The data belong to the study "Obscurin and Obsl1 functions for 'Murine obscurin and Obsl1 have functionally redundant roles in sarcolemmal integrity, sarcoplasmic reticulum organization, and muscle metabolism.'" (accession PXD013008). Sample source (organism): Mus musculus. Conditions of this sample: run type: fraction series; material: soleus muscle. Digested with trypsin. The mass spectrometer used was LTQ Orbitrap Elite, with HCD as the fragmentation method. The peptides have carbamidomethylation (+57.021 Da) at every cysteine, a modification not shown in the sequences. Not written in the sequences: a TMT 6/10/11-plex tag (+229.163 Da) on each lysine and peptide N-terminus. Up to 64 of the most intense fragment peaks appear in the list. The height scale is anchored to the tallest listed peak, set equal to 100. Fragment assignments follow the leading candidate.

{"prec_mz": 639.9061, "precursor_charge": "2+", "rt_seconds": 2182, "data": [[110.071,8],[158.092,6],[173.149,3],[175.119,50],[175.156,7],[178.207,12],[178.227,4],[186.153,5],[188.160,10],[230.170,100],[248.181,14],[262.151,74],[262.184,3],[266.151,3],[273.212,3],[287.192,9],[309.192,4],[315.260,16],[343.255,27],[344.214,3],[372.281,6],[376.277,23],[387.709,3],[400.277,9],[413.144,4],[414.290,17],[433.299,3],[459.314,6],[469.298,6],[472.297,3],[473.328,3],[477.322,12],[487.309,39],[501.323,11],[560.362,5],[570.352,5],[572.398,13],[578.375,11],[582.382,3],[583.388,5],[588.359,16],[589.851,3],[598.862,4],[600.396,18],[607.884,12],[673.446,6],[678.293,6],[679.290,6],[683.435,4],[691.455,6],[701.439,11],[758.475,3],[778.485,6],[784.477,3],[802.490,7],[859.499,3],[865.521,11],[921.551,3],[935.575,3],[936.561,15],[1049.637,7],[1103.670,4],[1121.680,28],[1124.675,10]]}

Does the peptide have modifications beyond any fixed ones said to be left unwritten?
No reportable modification.

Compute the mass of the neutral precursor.
1277.798 Da, where the mass equals 2 times (m/z − 1.00728).

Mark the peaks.
- 230.170: whole tag
- 315.260: a1
- 343.255: b1
- 376.277: y1
- 414.290: b2
- 459.314: y2-H2O
- 473.328: a3
- 477.322: y2
- 501.323: b3
- 560.362: y3-H2O
- 570.352: b4-H2O
- 578.375: y3
- 588.359: b4
- 673.446: y4-H2O
- 683.435: b5-H2O
- 691.455: y4
- 701.439: b5
- 778.485: y5
- 784.477: b6-H2O
- 802.490: b6
- 865.521: y6
- 936.561: y7

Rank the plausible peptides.
LASSLTTK, secure

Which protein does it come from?
Cytochrome b-c1 complex subunit 2, mitochondrial (Uqcrc2, Q9DB77), residues 85 to 92.

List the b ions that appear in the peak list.
b1, b2, b3, b4, b5 and b6.